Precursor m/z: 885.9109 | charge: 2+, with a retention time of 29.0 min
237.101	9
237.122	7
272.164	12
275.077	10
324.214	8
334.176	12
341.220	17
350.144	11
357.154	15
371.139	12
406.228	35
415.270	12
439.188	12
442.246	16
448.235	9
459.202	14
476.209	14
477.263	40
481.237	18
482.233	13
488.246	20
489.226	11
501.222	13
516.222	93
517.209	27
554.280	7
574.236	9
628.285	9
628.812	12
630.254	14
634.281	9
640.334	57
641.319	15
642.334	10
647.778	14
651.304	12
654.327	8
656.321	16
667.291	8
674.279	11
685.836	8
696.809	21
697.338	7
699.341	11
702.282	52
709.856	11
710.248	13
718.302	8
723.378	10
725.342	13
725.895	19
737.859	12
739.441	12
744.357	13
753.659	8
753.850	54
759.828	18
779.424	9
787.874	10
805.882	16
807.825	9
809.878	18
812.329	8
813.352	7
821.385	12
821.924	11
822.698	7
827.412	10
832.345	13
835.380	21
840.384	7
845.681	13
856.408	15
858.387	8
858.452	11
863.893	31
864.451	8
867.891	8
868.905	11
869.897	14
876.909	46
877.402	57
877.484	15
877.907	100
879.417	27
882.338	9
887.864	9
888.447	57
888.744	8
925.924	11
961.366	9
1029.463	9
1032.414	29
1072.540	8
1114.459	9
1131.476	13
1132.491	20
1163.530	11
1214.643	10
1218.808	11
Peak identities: 237.122 = a2 | 334.176 = internal AVY | 406.228 = y4 | 477.263 = y5 | 516.222 = b5 | 640.334 = y6 | 647.778 = b12(2+) | 702.282 = b7 | 718.302 = b14-NH3(2+) | 725.342 = y14(2+) | 753.850 = y15(2+) | 812.329 = b8-H2O | 835.380 = y16(2+) | 876.909 = precursor-H2O(2+) | 877.402 = precursor-NH3(2+) | 877.907 = precursor-NH3(2+) 13C | 961.366 = b9 | 1032.414 = b10 | 1114.459 = b11-NH3 | 1131.476 = b11
Peptide matches: {"TYGGHGEQMAVYASTAK": "98%"}
Modifications: none
Molecular formula: C76H115N21O26S
Monoisotopic mass: 1769.8043 Da
Error: +1.7 ppm
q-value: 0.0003
Order not shown by the fragments: G4-H5, G6-E7, Q8-M9, S14-K17

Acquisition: The sample originates from Phocaeicola dorei CL02T00C15. The proteins were cleaved with trypsin. Instrument of acquisition: timsTOF Pro.